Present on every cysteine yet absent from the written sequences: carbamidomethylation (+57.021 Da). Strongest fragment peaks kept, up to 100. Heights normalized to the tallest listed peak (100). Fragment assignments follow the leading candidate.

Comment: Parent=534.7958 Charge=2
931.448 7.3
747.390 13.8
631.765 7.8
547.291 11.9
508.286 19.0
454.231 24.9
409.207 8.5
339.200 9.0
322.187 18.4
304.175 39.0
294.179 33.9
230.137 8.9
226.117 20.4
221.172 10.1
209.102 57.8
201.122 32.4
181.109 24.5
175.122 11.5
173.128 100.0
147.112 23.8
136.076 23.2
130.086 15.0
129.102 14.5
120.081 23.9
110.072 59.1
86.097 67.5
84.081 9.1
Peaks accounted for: imm. K-NH3 84.081 | imm. L/I 86.097 | imm. H 110.072 | imm. F 120.081 | y(1)-H2O+ 129.102 | y(1)-NH3+ 130.086 | y(1)+ 147.112 | a(2)+ 181.109 | b(4)-H2O++ 201.122 | b(2)+ 209.102 | internal PQ 226.117 | y(2)+ 294.179 | b(3)-H2O+ 304.175 | b(3)+ 322.187 | internal LPQ 339.200 | y(3)+ 409.207 | b(5)+ 547.291 | y(6)+ 747.390
Rank 1: HALPQLDFK
Match probability: 99%
Modified residues: none | Formula: C50H77N13O13 | Monoisotopic mass: 1067.5764 Da | Error: +0.6 ppm | Share of listed intensity explained: 69% | Protein's organism: Streptococcus pneumoniae | Precursor neutral mass: 1067.577 Da

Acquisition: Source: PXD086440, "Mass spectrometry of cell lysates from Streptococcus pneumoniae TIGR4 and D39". Organisms in this study: Streptococcus pneumoniae TIGR4 and Streptococcus pneumoniae D39. Sample details: strain: D39; genotype: wild type; material: cell lysate; extract: size-exclusion fractions 4-5, >10 kDa, SDS-PAGE band. Cleavage enzyme: trypsin. Spectra from Q Exactive HF.